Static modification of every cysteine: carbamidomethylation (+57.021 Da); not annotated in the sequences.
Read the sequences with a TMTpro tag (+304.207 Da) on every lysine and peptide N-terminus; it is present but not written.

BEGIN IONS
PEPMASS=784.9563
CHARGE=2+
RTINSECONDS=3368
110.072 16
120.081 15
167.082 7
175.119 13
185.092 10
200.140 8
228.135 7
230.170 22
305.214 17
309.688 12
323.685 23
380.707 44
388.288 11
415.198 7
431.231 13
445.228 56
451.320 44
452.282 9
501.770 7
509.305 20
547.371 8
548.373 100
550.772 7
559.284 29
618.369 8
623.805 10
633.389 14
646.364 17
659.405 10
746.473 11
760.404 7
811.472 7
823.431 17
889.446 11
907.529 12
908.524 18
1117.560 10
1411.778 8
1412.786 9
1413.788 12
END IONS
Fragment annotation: y1+ = 175.119; intact tag = 305.214; b3+ = 633.389; b4+ = 746.473; y7+ = 823.431
First choice: TQVIPPLPEDR
Confidence in the match: probable
Modifications: only the fixed ones | Cleavages seen: 3 of 10 | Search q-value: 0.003 | Neutral mass: 1567.898 Da

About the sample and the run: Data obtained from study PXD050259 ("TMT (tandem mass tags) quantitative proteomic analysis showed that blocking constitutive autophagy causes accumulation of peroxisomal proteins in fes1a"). The analysed material came from Arabidopsis thaliana. Recorded for this sample: material: seedlings; medium: MS solid medium. Digestion of the proteins employed trypsin. Data were collected with HCD fragmentation on Q Exactive HF.